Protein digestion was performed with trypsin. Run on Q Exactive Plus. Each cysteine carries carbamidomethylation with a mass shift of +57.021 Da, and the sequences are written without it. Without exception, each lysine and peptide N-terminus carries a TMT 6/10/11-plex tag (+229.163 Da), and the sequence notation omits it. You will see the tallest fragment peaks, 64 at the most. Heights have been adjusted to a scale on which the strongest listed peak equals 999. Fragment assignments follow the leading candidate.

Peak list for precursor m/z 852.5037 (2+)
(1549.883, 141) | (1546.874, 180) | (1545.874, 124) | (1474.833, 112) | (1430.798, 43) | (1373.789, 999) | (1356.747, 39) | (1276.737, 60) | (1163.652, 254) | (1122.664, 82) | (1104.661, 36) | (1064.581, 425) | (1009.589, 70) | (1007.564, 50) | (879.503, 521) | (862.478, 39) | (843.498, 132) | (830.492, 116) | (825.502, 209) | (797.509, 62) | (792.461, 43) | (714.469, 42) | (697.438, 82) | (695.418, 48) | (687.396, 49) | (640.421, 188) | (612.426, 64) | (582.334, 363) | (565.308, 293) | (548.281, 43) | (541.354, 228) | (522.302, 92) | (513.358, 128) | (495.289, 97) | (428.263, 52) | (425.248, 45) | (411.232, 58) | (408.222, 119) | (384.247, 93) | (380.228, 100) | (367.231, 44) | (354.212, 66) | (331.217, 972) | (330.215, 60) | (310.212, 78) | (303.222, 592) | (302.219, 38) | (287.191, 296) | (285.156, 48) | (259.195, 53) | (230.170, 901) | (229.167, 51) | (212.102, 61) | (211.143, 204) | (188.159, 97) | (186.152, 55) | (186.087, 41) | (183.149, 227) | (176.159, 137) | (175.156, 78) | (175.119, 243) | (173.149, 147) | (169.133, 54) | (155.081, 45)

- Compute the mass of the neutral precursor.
  1702.993 Da, calculated as (m/z − 1.00728) × 2.

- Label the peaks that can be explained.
  175.12 y1 +R, 582.33 y6, 695.42 y7 +I, 879.50 y9 +PS, 1007.56 y10 +Q, 1064.58 y11 +G, 1163.65 y12 +V, 1373.79 y14 +PI, 687.40 y14^2, 331.22 b1 +T, 541.35 b3 +PI, 640.42 b4 +V, 697.44 b5 +G, 825.50 b6 +Q, 1009.59 b8 +PS, 1122.66 b9 +I, 1276.74 b11 +PG, 354.21 y3-17, 411.23 y4-17, 565.31 y6-17, 862.48 y9-17, 1104.66 b9-18, 303.22 a1, 513.36 a3, 612.43 a4, 797.51 a6, 843.50 parent-18^2, 155.08 int PG, 183.15 int PI-28, 186.09 int GQ, 211.14 int PI, 212.10 int PGG, 285.16 int VGQ, 310.21 int PIV, 367.23 int PIVG, 408.22 int PGGPV, 495.29 int PIVGQ, 230.17 intact tag

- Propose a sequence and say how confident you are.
  TPIVGQPSIPGGPVR
Est. probability: 0.99

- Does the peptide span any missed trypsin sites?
  Zero missed sites.